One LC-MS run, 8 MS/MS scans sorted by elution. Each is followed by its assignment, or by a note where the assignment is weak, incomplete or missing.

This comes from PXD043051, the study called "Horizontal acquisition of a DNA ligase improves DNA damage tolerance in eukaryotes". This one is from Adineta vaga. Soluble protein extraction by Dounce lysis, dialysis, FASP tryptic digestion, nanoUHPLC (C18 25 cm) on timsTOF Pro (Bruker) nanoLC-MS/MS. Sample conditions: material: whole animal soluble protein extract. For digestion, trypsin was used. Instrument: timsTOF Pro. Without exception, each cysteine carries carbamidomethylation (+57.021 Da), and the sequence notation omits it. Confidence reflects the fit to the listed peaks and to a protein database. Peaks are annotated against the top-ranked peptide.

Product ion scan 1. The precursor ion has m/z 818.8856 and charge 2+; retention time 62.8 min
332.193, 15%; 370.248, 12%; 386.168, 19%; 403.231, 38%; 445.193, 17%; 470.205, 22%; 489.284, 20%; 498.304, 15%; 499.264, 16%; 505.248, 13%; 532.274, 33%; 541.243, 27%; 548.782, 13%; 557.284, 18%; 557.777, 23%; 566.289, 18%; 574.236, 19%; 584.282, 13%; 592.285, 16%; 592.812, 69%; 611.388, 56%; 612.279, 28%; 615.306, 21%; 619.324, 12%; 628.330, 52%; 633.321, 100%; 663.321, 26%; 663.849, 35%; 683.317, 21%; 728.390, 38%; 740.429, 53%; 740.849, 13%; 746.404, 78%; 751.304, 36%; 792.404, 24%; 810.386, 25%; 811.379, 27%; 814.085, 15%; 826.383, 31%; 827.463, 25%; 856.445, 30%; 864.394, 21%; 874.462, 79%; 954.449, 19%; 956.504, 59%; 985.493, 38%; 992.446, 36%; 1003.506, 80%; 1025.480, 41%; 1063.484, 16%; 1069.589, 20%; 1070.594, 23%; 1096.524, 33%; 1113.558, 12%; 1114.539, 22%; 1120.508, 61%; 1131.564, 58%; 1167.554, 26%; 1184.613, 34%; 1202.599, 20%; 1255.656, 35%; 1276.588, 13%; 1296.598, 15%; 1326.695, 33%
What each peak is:
751.304 y7
864.394 y8 +L
992.446 y10 +GA
1063.484 y11 +A
1120.508 y12 +G
1276.588 y14 +GV
740.849 y16(2+) +GF
499.264 b6-H2O
810.386 prec-NH3(2+)
Best hit: GVGFGVGAGALGMDTGDR (prob. 90%)
Modifications: none; Chemical formula: C68H109N21O24S; Measured neutral mass: 1635.757 Da; Stretches of unproven order: G1-V2, G3-F4, G5-V6, G9-A10, G12-R18

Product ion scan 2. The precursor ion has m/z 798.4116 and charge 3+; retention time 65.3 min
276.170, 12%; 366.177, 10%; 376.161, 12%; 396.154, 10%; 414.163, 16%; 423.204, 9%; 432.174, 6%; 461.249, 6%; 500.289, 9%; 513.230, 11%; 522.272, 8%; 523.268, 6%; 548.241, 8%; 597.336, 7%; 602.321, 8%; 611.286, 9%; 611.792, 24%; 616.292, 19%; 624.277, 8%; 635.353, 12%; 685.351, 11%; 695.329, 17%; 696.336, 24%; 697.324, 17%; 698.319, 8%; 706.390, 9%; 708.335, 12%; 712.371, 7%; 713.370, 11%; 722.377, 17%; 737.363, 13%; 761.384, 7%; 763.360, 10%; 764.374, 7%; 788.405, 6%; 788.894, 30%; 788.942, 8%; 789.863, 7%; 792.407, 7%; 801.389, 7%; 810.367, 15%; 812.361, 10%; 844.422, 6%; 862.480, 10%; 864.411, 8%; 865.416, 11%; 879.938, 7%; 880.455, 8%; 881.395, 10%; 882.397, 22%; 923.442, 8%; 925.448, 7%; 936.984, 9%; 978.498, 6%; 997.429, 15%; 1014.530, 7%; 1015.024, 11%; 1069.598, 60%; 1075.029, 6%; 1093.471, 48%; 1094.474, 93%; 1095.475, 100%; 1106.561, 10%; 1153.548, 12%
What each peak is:
844.422 y15(2+)
879.938 y16(2+) +A
1014.530 y19(2+) +GVL
722.377 y20(3+) +H
366.177 b3 +LDH
423.204 b4 +G
522.272 b5 +V
635.353 b6 +L
706.390 b7 +A
862.480 b9 +VG
792.407 prec-H2O(3+)
1015.024 y19(2+) 13C
Best hit: LDHGVLAVGYGTDSGKDYWLVK (prob. 90%)
Modifications: none; Chemical formula: C110H165N27O33; Measured neutral mass: 2392.213 Da; Stretches of unproven order: L1-D2, V8-G9, Y10-K22

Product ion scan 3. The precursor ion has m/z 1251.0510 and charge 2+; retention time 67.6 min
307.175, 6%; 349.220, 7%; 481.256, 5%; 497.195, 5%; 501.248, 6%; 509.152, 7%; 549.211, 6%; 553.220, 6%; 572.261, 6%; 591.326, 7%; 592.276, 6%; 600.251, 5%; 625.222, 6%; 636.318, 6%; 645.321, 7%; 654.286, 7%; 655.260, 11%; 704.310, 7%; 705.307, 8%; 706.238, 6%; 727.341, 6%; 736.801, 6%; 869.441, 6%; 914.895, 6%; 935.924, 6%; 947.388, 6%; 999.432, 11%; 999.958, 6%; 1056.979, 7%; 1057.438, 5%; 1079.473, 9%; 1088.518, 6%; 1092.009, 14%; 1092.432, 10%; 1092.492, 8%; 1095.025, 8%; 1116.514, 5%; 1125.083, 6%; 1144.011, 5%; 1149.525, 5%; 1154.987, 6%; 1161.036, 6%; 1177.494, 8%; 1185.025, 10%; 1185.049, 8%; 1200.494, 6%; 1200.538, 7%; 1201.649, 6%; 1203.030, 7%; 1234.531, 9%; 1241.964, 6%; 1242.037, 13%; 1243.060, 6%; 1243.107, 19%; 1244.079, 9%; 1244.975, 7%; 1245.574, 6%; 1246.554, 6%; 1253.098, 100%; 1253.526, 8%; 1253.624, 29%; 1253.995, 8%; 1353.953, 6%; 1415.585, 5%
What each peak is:
704.310 y7
1088.518 y11
1116.514 b9
999.432 b17(2+)
1242.037 prec-H2O(2+)
Best hit: IACWCKPEACHGDVLAEIADAD (prob. 40%); IACWCKPEACHGDVLAELADAD (prob. 15%)
Mass alone cannot separate the I and L versions.
Measured neutral mass: 2500.087 Da

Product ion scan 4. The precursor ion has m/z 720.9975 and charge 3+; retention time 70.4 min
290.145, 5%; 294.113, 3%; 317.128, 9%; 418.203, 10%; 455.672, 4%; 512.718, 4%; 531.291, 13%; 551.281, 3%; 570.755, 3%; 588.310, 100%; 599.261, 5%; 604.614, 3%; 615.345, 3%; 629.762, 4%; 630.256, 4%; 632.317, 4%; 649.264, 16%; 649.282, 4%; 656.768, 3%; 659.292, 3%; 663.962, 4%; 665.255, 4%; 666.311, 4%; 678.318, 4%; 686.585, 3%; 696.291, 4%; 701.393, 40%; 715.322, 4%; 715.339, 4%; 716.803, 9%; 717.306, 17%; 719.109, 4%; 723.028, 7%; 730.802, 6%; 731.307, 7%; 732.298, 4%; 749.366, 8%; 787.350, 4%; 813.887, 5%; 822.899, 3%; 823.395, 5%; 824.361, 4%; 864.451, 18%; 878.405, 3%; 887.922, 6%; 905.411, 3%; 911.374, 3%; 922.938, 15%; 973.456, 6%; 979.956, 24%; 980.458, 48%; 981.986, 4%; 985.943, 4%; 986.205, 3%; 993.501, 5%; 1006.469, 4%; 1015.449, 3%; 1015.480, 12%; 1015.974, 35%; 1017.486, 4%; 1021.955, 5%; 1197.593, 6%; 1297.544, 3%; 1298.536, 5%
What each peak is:
290.145 y2 +DR
418.203 y3 +Q
531.291 y4 +I
588.310 y5 +G
701.393 y6 +L
864.451 y7 +Y
993.501 y8 +E
1197.593 y10 +GF
749.366 y12(2+) +HY
822.899 y13(2+) +F
922.938 y15(2+) +AE
979.956 y16(2+) +N
1015.480 y17(2+) +A
317.128 b3 +MAN
1297.544 b11
649.264 b11(2+)
730.802 b12(2+) +Y
787.350 b13(2+) +L
813.887 y13-H2O(2+)
878.405 y14-H2O(2+)
1006.469 y17-H2O(2+)
715.322 prec-NH3(3+)
731.307 b12(2+) 13C
823.395 y13(2+) 13C
980.458 y16(2+) 13C
Best hit: MANAEFHYGFEYLGIQDR (prob. 50%); MANAEFHYGFEYLGLQDR (prob. 50%)
Mass alone cannot separate the I and L versions.
Measured neutral mass: 2159.971 Da

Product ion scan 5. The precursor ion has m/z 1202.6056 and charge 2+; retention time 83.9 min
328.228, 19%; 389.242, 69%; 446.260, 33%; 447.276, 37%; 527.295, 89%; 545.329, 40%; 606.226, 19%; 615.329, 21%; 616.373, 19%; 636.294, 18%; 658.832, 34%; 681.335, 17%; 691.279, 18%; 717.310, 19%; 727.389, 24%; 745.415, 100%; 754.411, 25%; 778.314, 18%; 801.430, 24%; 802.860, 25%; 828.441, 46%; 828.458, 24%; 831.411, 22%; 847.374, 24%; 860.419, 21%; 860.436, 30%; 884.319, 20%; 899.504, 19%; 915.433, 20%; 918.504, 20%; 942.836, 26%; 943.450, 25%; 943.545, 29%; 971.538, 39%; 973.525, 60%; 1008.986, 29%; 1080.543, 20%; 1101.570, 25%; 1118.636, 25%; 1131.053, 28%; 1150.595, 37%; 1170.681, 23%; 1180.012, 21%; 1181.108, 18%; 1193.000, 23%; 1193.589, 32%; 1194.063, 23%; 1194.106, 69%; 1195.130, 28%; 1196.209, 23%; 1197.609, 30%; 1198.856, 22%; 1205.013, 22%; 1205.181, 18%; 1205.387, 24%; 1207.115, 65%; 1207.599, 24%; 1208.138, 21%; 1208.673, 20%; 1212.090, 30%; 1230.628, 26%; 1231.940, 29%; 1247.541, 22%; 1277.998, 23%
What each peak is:
389.242 y3 +ELK
446.260 y4 +G
545.329 y5 +V
616.373 y6 +A
745.415 y7 +E
860.436 y8 +D
973.525 y9 +L
527.295 b4
828.458 b7 +STI
899.504 b8 +A
658.832 b12(2+)
727.389 y7-H2O
1193.589 prec-H2O(2+)
1194.106 prec-NH3(2+)
Best hit: RQLESTIAAM[Oxidation]QADLDEAVGELK (prob. 98%)
Modifications: oxidation on M10; Chemical formula: C100H170N28O38S; Measured neutral mass: 2403.197 Da; Stretches of unproven order: R1-E4, S5-I7, A9-A12, E20-K22

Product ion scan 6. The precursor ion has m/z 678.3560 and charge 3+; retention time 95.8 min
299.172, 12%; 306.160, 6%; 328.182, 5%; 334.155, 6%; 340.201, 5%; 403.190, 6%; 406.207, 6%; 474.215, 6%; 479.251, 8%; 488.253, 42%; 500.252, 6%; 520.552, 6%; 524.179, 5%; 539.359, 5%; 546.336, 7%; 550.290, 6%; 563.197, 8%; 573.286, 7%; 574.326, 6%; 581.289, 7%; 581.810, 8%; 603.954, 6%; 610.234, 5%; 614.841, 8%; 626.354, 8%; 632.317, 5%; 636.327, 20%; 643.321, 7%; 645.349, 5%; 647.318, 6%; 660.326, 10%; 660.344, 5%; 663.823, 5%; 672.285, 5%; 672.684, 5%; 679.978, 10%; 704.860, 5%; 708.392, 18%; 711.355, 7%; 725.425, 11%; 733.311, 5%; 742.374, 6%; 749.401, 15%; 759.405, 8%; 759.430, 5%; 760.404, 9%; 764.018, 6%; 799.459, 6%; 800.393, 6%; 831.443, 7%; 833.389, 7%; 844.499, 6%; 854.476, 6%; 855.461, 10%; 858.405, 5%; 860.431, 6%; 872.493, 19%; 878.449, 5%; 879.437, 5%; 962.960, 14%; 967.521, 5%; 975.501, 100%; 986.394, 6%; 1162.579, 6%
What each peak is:
636.327 y6
749.401 y7 +I
878.449 y8 +E
975.501 y9 +P
488.253 y9(2+)
581.289 y10(2+) +W
299.172 b3 +LNA
626.354 b6 +IVD
725.425 b7 +V
872.493 b8 +F
860.431 y8-H2O
479.251 y9-H2O(2+)
708.392 b7-NH3
854.476 b8-H2O
855.461 b8-NH3
844.499 a8
672.684 prec-NH3(3+)
306.160 internal FW-CO
334.155 internal FW
Best hit: LNAIVDVFWPEISDSISK (prob. 90%)
Modifications: none; Chemical formula: C94H145N21O29; Measured neutral mass: 2032.046 Da; Stretches of unproven order: L1-A3, I4-D6, S13-K18

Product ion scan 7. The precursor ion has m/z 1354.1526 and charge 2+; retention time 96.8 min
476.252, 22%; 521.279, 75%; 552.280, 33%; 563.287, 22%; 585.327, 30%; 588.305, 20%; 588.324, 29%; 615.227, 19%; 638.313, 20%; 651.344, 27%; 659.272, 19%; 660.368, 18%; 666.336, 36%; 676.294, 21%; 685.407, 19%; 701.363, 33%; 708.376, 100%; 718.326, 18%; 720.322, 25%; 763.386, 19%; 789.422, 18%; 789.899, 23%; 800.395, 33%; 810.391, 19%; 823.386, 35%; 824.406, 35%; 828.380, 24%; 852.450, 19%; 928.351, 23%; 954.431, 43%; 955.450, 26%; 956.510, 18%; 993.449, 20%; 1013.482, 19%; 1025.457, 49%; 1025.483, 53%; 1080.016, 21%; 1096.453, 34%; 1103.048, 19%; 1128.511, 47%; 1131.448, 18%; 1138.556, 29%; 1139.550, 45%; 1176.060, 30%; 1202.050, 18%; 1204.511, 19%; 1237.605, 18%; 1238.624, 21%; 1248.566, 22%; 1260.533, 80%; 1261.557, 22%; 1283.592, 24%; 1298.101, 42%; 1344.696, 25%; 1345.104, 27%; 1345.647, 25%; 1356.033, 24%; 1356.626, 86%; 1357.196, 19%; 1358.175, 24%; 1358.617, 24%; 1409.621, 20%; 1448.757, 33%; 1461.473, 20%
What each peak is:
552.280 y4
651.344 y5 +V
708.376 y6 +G
823.386 y7 +D
954.431 y8 +M
1025.483 y9 +A
1138.556 y10 +I
1237.605 y11 +V
521.279 b4
828.380 b7 +GSY
1260.533 b11
1013.482 y18-NH3(2+)
810.391 b7-H2O
800.395 a7
1345.647 prec-NH3(2+)
Best hit: IPFYGSYTESDPLVIAMDGVETFR (prob. 90%)
Modifications: none; Chemical formula: C124H183N27O39S; Measured neutral mass: 2706.291 Da; Stretches of unproven order: I1-Y4, G5-Y7, T8-D11, P12-L13, E21-R24

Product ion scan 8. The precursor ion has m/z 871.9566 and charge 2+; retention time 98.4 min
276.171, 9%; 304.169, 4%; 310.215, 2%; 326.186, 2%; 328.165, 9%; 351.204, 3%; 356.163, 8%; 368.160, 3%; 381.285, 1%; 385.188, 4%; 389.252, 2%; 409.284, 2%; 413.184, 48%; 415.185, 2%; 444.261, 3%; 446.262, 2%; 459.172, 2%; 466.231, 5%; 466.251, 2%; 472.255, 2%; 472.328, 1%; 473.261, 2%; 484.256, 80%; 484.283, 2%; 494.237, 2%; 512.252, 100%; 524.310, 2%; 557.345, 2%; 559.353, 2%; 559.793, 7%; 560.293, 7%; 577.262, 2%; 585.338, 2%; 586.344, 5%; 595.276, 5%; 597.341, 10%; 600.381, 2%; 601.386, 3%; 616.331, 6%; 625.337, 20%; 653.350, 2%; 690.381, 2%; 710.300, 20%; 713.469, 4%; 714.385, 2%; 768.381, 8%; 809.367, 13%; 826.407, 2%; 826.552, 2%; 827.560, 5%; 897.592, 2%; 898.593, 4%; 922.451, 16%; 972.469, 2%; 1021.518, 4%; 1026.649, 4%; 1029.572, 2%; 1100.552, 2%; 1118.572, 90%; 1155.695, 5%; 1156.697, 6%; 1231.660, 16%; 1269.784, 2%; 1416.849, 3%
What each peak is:
351.204 y3 +GFK
466.231 y4 +D
595.276 y5 +E
710.300 y6 +D
809.367 y7 +V
922.451 y8 +L
1021.518 y9 +V
1118.572 y10 +P
559.793 y10(2+)
1231.660 y11 +I
616.331 y11(2+)
356.163 b3 +[Gln->pyro-Glu]-QPF
413.184 b4 +G
512.252 b5 +V
625.337 b6 +I
276.171 y2-H2O
577.262 y5-H2O
1100.552 y10-H2O
494.237 b5-H2O
328.165 a3
385.188 a4
484.256 a5
597.341 a6
304.169 internal FGV
310.215 internal VIP
409.284 internal VIPV
459.172 internal VDED
524.310 internal PVLVD
653.350 internal PVLVDE
560.293 y10(2+) 13C
Best hit: [Gln->pyro-Glu]-QPFGVIPVLVDEDGFK (prob. 99%)
Modifications: cyclisation to pyroglutamate on the N-terminus; Chemical formula: C83H123N17O24; Measured neutral mass: 1741.899 Da; Stretches of unproven order: Q1-F3, G14-K16